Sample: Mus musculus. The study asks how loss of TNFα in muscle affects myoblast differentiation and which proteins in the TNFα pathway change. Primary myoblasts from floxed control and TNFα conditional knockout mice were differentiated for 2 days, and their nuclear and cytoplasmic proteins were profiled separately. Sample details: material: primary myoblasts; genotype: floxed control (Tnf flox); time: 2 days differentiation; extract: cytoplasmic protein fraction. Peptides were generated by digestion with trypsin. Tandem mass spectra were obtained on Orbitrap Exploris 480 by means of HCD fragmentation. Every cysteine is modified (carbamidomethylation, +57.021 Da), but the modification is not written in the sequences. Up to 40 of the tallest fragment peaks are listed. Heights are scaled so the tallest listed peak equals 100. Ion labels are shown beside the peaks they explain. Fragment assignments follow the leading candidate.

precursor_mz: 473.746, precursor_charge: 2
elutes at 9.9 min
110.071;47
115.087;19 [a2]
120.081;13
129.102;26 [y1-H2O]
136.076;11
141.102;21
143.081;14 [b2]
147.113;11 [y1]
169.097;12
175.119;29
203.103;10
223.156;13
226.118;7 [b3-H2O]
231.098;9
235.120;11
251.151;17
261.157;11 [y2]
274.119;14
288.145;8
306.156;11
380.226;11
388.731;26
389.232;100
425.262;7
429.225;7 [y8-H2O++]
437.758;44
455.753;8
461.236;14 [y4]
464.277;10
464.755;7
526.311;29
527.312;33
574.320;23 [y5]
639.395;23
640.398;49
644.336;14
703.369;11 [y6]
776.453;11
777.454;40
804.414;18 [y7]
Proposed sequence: AATELAENK (near certain, 99%)
Modifications: none
Bonds covered: 6 of 8
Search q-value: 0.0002
Species: Mus musculus
Neutral mass: 945.477 Da
Residues the ladder does not order: A6-E7
Further peaks fit a co-eluting peptide: APHLTHLR, 2+, precursor 472.78. Ions: 169.10 (b2), 175.12 (y1), 306.16 (b3), 425.26 (y3), 526.31 (y4), 639.40 (y5), 776.45 (y6)